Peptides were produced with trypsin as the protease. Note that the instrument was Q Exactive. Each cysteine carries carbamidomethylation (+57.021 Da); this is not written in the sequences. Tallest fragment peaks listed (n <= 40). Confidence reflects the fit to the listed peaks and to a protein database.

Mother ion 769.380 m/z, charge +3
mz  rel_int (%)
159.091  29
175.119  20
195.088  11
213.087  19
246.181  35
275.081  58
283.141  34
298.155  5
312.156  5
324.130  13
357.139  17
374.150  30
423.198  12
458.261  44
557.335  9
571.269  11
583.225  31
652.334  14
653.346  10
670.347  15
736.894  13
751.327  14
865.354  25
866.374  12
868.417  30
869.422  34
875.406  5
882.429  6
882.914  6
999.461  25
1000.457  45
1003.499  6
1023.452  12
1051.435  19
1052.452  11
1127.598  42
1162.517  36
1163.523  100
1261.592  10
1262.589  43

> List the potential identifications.
- HGEVCPANWKPGSDTIVPDVK (high)

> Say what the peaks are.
[(159.09, "immonium W"), (195.09, "b2"), (246.18, "y2"), (283.14, "int. PAN"), (312.16, "int. VPD"), (324.13, "b3"), (357.14, "int. PGSD"), (423.20, "b4"), (458.26, "y4"), (557.34, "y5"), (571.27, "int. PGSDTI"), (583.23, "b5"), (751.33, "b7"), (865.35, "b8"), (875.41, "b16 2+"), (1023.45, "a9"), (1051.44, "b9"), (1127.60, "y11"), (1162.52, "b10-NH3")]